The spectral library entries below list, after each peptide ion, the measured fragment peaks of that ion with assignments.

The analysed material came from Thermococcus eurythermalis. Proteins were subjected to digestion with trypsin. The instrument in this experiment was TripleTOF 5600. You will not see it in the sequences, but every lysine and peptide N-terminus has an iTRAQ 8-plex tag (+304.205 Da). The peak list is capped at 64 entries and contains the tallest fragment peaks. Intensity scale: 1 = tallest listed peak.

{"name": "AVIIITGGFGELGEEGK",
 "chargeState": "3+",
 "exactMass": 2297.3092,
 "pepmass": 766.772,
 "data": [[141.100,0.06],[143.100,0.08],[145.105,0.10],[147.109,0.05],[159.076,0.06,"internal TG"],[177.100,0.05,"internal GF-CO"],[187.071,0.14,"internal GE"],[201.182,0.24],[203.182,0.05],[205.098,0.07,"internal GF"],[215.141,0.04],[216.098,0.07,"internal TGG"],[219.193,0.23],[221.193,0.04],[262.118,0.04,"internal GGF"],[290.154,0.04],[300.158,0.07],[305.212,0.09,"tag ion"],[334.141,0.06,"internal FGE"],[376.247,0.36,"b_1"],[401.187,0.04],[402.182,0.05],[447.321,0.07,"a_2"],[449.307,0.04],[451.310,0.10],[451.324,0.08,"y_1"],[475.313,0.53,"b_2"],[476.310,0.04],[476.325,0.04],[508.334,0.39,"y_2"],[531.220,0.03],[549.232,0.03],[560.407,0.08,"a_3"],[587.391,0.04],[588.399,1.00,"b_3"],[619.370,0.05,"y_3-H2O"],[637.382,0.21,"y_3"],[673.485,0.05,"a_4"],[700.488,0.06],[701.481,0.71],[701.486,0.09,"b_4"],[702.470,0.06],[814.538,0.09],[814.564,0.07],[814.568,0.36,"b_5"],[823.412,0.09],[823.444,0.49,"y_5"],[823.471,0.11],[897.599,0.07,"b_6-H2O"],[915.600,0.03],[915.603,0.08],[915.628,0.06,"b_6"],[915.635,0.03],[936.526,0.15,"y_6"],[936.563,0.04],[954.620,0.08],[954.634,0.03,"b_7-H2O"],[972.640,0.07,"b_7"],[1029.634,0.21],[1029.645,0.04],[1029.664,0.24,"b_8"],[1029.685,0.13],[1122.582,0.07,"y_8"],[1233.732,0.03,"b_10"]]}
Confidence: 0.99

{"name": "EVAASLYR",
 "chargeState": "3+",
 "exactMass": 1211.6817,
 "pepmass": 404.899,
 "data": [[136.075,1.00,"Imm-Y"],[139.089,0.16],[141.094,0.18],[143.097,0.15],[143.111,0.12],[145.096,0.14],[145.108,0.13],[147.107,0.19],[158.078,0.13],[159.101,0.12],[160.084,0.45],[163.097,0.69],[166.102,0.26],[170.116,0.12],[174.131,0.40],[175.117,0.47,"y_1"],[188.148,0.15],[195.120,0.12],[201.181,0.34],[205.191,0.15],[219.189,0.31],[258.128,0.15],[272.170,0.13],[304.225,0.12],[304.242,0.08],[305.202,0.34],[305.204,0.59],[313.182,0.15],[321.152,0.15,"y_2-NH3"],[323.173,0.13],[338.183,0.09,"y_2"],[340.175,0.08],[352.190,0.10],[362.227,0.12],[369.225,0.22],[376.248,0.12],[388.249,0.23],[395.197,0.14],[400.232,0.08],[415.205,0.08],[418.283,0.25],[418.302,0.22],[420.246,0.19],[433.248,0.19],[434.253,0.81,"b_1"],[451.316,0.32],[458.240,0.09],[476.275,0.15],[486.236,0.23],[519.249,0.25],[532.281,0.11],[533.311,0.10],[533.329,0.25,"b_2"],[538.293,0.23,"y_4"],[541.321,0.12],[548.292,0.10],[550.318,0.11],[554.347,0.08],[569.304,0.09],[604.360,0.10,"b_3"],[609.343,0.10,"y_5"],[610.338,0.09],[632.326,0.12],[680.371,0.13,"y_6"]]}
Confidence: 0.99

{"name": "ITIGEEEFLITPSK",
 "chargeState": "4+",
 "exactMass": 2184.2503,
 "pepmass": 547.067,
 "data": [[102.053,0.12,"Imm-E"],[129.102,0.11],[136.075,0.20],[141.093,0.17],[143.101,0.24],[145.104,0.24],[147.107,0.23],[157.094,0.11],[159.077,0.16,"internal GE-CO"],[163.107,0.09],[175.117,0.11],[187.070,0.28,"internal GE"],[187.144,0.10,"internal TI-CO"],[201.180,0.66],[203.182,0.26],[215.137,0.12,"internal TI"],[219.190,0.42],[221.192,0.21],[231.107,0.09],[233.130,0.14],[233.163,0.10],[241.080,0.15,"internal EE-H2O"],[249.160,0.11],[259.091,0.29,"internal EE"],[261.155,0.09],[277.116,0.12,"internal EF"],[304.228,0.10],[305.206,0.13],[305.211,0.34,"tag ion"],[316.109,0.09],[358.184,0.11],[388.145,0.09],[390.296,0.11,"a_1"],[415.200,0.09],[418.294,0.90,"b_1"],[434.256,0.15],[445.159,0.08],[451.315,1.00,"y_1"],[464.289,0.09],[475.317,0.17],[500.280,0.09],[501.326,0.59,"b_2-H2O"],[514.270,0.10],[519.339,0.74,"b_2"],[538.343,0.67,"y_2"],[538.370,0.10],[544.301,0.09],[607.389,0.11],[607.412,0.09],[614.412,0.16,"b_3-H2O"],[627.346,0.19],[632.429,0.19,"b_3"],[635.370,0.10],[635.400,0.57],[635.402,0.21,"y_3"],[689.446,0.16,"b_4"],[691.337,0.08],[736.449,0.27,"y_4"],[789.511,0.09],[818.487,0.14,"b_5"],[818.510,0.08],[947.528,0.16,"b_6"],[947.561,0.10],[1076.574,0.35,"b_7"]]}
Confidence: 0.99

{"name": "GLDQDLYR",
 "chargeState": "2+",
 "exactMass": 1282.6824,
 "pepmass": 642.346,
 "data": [[136.075,0.09,"Imm-Y"],[141.100,0.04],[143.100,0.04],[145.100,0.04],[147.107,0.03],[158.084,0.05],[159.099,0.04],[160.087,0.13],[163.096,0.13],[163.111,0.06],[165.114,0.03],[166.101,0.04],[175.117,0.17,"y_1"],[201.180,0.17],[203.182,0.05],[219.191,0.06],[221.193,0.03],[255.087,0.07],[257.091,0.05],[305.209,0.06],[321.159,0.04,"y_2-NH3"],[362.221,0.05],[362.238,0.06,"b_1"],[376.238,0.03],[434.255,0.06],[451.266,0.21,"y_3"],[451.316,0.10],[518.325,0.03],[540.289,0.03],[590.346,0.13,"b_3"],[637.420,0.04],[660.401,0.04],[677.401,0.03],[694.344,0.15],[694.359,0.05,"y_5"],[694.375,0.09],[718.400,0.03,"b_4"],[809.380,0.07,"y_6"],[833.424,0.19,"b_5"],[833.463,0.05],[922.464,0.05,"y_7"],[947.519,0.03],[979.483,0.37],[979.534,0.08],[980.507,0.07],[1061.489,0.03],[1065.491,0.06],[1065.551,0.03],[1081.569,0.03],[1119.571,0.04],[1122.605,0.05],[1123.573,0.03],[1124.594,0.03],[1125.576,0.07],[1137.579,0.04],[1139.564,0.03],[1139.611,0.04],[1140.594,0.07],[1142.576,0.06],[1142.612,0.03],[1143.633,0.05],[1265.699,0.04],[1283.683,1.00,"p"],[1283.767,0.08]]}
Confidence: 0.99

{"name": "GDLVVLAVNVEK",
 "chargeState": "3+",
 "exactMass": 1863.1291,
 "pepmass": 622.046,
 "data": [[141.100,0.03],[143.099,0.05],[143.118,0.02,"internal AV-CO"],[145.098,0.01],[145.109,0.05],[147.106,0.03],[157.132,0.01,"internal LA-CO"],[161.110,0.02],[169.095,0.02],[171.111,0.02,"internal AV"],[185.127,0.02,"internal LA"],[185.163,0.02,"internal LV-CO"],[186.122,0.07,"internal VN-CO"],[188.109,0.02],[191.108,0.05],[197.090,0.01],[201.181,0.20],[203.183,0.02],[205.190,0.02],[213.158,0.03,"internal LV"],[214.117,0.06,"internal VN"],[219.191,0.14],[221.195,0.02],[223.201,0.01],[233.131,0.02],[268.164,0.02],[284.193,0.02],[285.156,0.02,"internal AVN"],[298.155,0.01],[305.211,0.04,"tag ion"],[344.162,0.04],[362.175,0.02],[362.230,0.03,"b_1"],[451.316,0.18,"y_1"],[476.257,0.02],[477.259,0.35,"b_2"],[558.260,0.01],[562.348,0.09,"a_3"],[580.359,0.21,"y_2"],[589.345,0.03],[590.343,0.54,"b_3"],[661.414,0.07,"y_3-H2O"],[679.430,0.08,"y_3"],[688.405,0.04],[688.429,0.02],[689.410,1.00,"b_4"],[760.466,0.02],[760.490,0.04,"a_5"],[776.425,0.02],[776.456,0.03,"y_4-NH3"],[787.481,0.04],[788.480,0.94,"b_5"],[793.471,0.13,"y_4"],[804.432,0.02],[873.572,0.01,"a_6"],[892.504,0.02],[892.541,0.02,"y_5"],[901.567,0.17,"b_6"],[901.573,0.05],[902.552,0.02],[963.592,0.01,"y_6"],[972.594,0.14],[972.609,0.02,"b_7"],[972.634,0.05]]}
Confidence: 0.99

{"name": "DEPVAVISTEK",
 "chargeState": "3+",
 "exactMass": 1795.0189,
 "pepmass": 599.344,
 "data": [[139.085,0.03],[141.092,0.05],[143.100,0.07],[143.117,0.05,"internal VA-CO"],[145.105,0.08],[147.108,0.06],[149.116,0.03],[155.079,0.02],[163.098,0.04],[169.132,0.03,"internal PV-CO"],[171.076,0.03],[171.111,0.02,"internal VA"],[175.117,0.03],[185.165,0.05],[197.126,0.03,"internal PV"],[201.124,0.03,"internal IS"],[201.181,0.20],[203.102,0.03],[203.184,0.11],[205.190,0.07],[219.192,0.15],[221.193,0.08],[223.199,0.05],[255.146,0.03],[268.166,0.04,"internal PVA"],[275.143,0.03],[305.206,0.08],[322.236,0.02],[344.162,0.03],[359.206,0.03],[420.237,0.40,"b_1"],[451.316,0.33,"y_1"],[491.273,0.07],[521.283,0.10,"a_2"],[531.270,0.04,"b_2-H2O"],[548.278,0.05],[549.281,0.86,"b_2"],[550.267,0.06],[562.347,0.06,"y_2-H2O"],[580.357,0.18,"y_2"],[604.357,0.02],[646.312,0.05],[646.332,0.24,"b_3"],[646.351,0.05],[681.385,0.03],[681.404,0.11,"y_3"],[681.425,0.04],[717.396,0.10],[717.424,0.07],[727.395,0.03,"b_4-H2O"],[732.414,0.14],[745.401,0.47],[745.406,0.06,"b_4"],[746.391,0.03],[746.409,0.07],[750.427,0.03,"y_4-H2O"],[768.441,0.31,"y_4"],[788.439,0.12,"a_5"],[816.439,1.00,"b_5"],[816.446,0.05],[881.529,0.06,"y_5"],[887.512,0.07,"a_6"],[895.530,0.09],[915.506,0.35,"b_6"]]}
Confidence: 0.99